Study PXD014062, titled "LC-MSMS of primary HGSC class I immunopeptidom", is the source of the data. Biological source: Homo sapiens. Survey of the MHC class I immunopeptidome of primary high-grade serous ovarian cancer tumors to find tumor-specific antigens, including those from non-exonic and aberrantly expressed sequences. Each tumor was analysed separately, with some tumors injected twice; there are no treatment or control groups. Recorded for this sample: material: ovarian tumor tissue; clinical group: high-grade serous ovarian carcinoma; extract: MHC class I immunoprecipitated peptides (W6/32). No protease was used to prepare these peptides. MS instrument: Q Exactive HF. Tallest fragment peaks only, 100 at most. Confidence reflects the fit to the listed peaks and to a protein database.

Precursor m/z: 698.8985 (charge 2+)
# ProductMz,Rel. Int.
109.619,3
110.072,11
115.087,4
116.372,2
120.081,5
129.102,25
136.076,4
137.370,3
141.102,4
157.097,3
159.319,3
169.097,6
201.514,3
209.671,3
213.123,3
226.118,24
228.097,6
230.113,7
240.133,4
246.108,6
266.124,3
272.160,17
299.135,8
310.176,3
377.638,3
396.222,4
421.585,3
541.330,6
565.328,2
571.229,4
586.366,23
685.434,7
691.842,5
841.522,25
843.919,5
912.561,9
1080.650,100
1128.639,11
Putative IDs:
#1 SGTAPAAGVVPSRVK (90%)
Modified residues: none | Chemical formula: C60H105N19O19 | Calculated monoisotopic mass: 1395.7834 Da | Explained intensity: 64% | Bonds covered: 6 of 14 | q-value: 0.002 | Protein match: Microtubule-associated protein 4 (MAP4, P27816) | Taxon: Homo sapiens | Precursor neutral mass: 1395.782 Da | Residues the ladder does not order: S1-T3, P5-A6, G8-V9, P11-K15
Labelled peaks:
ion	m/z
y5	586.366
y6	685.434
y8	841.522
y9	912.561
y11	1080.650
b3	246.108
y1-H2O	129.102
b3-H2O	228.097
b4-H2O	299.135
internal-AP-CO	141.102
internal-GV	157.097
internal-AP	169.097
internal-GTA	230.113
internal-APA	240.133
internal-PAAGV	396.222